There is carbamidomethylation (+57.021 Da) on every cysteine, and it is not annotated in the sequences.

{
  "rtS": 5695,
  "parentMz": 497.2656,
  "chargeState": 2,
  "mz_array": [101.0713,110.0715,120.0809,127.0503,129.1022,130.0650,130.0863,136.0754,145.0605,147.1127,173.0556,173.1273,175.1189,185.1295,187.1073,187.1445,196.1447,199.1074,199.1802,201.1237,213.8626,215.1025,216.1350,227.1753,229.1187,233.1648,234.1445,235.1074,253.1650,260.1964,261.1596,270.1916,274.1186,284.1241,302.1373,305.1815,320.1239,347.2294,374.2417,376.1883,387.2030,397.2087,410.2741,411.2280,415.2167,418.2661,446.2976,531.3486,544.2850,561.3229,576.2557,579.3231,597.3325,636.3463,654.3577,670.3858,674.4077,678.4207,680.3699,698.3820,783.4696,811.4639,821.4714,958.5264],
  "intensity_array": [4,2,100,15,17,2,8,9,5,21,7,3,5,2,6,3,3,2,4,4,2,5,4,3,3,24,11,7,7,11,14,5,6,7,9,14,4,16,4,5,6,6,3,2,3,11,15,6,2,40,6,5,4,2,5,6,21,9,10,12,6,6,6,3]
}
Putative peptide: GDFIDVSLK
Probability correct: 0.99
Mods: none; Precursor error: -1.2 ppm; Share of listed intensity explained: 59%; Bond coverage: 7 of 8; From protein: 4Fe-4S ferredoxin-type domain-containing protein (DPMN_010177, A0A9D4N116); Location: 34-42; Order not shown by the fragments: G1-D2
Annotation: 147.1127 -> y1+, 260.1964 -> y2+, 347.2294 -> y3+, 446.2976 -> y4+, 561.3229 -> y5+, 674.4077 -> y6+, 821.4714 -> y7+, 173.0556 -> b2+, 320.1239 -> b3+, 129.1022 -> y1-H2O+, 130.0863 -> y1-NH3+, 145.0605 -> a2+, 173.1273 -> int SL-CO, 187.1073 -> int VS, 201.1237 -> int SL, 215.1025 -> int DV, 229.1187 -> int ID, 233.1648 -> int FI-CO, 261.1596 -> int FI, 376.1883 -> int DFI, 415.2167 -> int IDVS, 120.0809 -> F immonium

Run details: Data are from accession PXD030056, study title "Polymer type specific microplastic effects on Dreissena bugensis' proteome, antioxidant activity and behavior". Taxonomy: Dreissena rostriformis bugensis. Sample details: material: digestive gland. The protease here was trypsin. The peptides were measured on Q Exactive HF-X.